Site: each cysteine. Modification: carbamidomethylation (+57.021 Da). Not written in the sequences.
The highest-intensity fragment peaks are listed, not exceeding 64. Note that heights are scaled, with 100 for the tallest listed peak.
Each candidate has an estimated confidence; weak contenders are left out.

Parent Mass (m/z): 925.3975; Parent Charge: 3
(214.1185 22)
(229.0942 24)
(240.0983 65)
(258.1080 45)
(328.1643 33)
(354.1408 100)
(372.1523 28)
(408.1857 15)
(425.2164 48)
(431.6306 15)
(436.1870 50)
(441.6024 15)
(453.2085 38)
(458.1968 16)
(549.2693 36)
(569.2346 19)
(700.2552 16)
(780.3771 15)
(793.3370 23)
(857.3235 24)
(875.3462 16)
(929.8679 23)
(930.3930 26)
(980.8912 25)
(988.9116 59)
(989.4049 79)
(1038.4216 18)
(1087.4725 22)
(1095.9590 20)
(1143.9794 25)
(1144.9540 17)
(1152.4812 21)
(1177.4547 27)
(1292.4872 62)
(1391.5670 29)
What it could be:
  EQNVNNVTQNNQVDCSHEDICEK - secure, 99%
Formula: C108H172N36O46S2
Calculated monoisotopic mass: 2773.1668 Da
Precursor error: +1.4 ppm
Observed mass: 2773.171 Da
Order taken from the database: E1-Q2, T8-Q12, C15-S16, E18-D19, C21-K23
Annotated peaks: 214.12 [int(NV)], 229.09 [int(NN)], 240.10 [b2-H2O], 258.11 [b2], 354.14 [b3-H2O], 372.15 [b3], 436.19 [y3], 453.21 [b4-H2O], 458.20 [int(TQNN)], 549.27 [y4], 780.38 [b7-H2O], 793.34 [y6], 929.87 [y15-NH3^2], 930.39 [y7], 988.91 [y16^2], 989.40 [y16^2 isotope], 1038.42 [y17^2], 1143.98 [y19-NH3^2], 1152.48 [y19^2], 1177.45 [y9], 1292.49 [y10], 1391.57 [y11]

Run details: Sample conditions: organism: Plasmodium falciparum; strain: NF54; extract: streptavidin pull-down of biotinylated proteins; method: nanoLC-MS/MS Orbitrap Exploris 480 DDA positive mode. Proteolysis was carried out with trypsin. The method of fragmentation was HCD.